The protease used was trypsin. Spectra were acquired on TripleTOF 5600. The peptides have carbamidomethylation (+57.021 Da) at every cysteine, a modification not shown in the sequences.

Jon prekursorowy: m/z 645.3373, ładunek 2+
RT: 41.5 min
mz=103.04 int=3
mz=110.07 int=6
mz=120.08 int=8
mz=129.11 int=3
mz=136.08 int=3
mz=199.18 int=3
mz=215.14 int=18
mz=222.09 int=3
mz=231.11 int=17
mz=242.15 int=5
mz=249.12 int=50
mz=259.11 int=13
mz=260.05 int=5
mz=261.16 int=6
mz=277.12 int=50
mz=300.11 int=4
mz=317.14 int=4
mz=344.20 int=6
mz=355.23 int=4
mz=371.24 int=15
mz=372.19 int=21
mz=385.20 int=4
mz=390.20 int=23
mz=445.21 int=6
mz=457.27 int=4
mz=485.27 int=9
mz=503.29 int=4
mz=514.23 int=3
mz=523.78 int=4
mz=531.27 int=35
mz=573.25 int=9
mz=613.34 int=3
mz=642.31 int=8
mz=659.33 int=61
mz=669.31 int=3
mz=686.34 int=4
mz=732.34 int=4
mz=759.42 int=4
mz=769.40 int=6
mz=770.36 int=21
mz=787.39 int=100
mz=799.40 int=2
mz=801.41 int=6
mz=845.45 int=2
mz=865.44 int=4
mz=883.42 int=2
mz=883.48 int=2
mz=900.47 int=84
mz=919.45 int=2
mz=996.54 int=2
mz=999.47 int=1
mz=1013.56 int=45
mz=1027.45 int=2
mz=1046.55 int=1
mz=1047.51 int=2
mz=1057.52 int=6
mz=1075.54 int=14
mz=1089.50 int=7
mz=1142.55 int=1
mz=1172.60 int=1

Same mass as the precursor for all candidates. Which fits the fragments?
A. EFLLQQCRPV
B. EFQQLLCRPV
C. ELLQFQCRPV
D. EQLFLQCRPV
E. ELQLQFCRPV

EFLLQQCRPV (A).

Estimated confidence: 0.99
Fragment assignments: 120.08 -> imm F, 215.14 -> y2, 242.15 -> int. LQ, 249.12 -> a2, 259.11 -> b2-H2O, 261.16 -> int. FL, 277.12 -> b2, 317.14 -> int. CR, 355.23 -> int. LLQ, 371.24 -> y3, 372.19 -> b3-H2O, 390.20 -> b3, 485.27 -> b4-H2O, 503.29 -> b4, 531.27 -> y4, 573.25 -> int. QQCR, 613.34 -> b5-H2O, 642.31 -> y5-NH3, 659.33 -> y5, 770.36 -> y6-NH3, 787.39 -> y6, 900.47 -> y7, 919.45 -> b7, 996.54 -> y8-NH3, 1013.56 -> y8, 1057.52 -> b8-H2O, 1075.54 -> b8, 1172.60 -> b9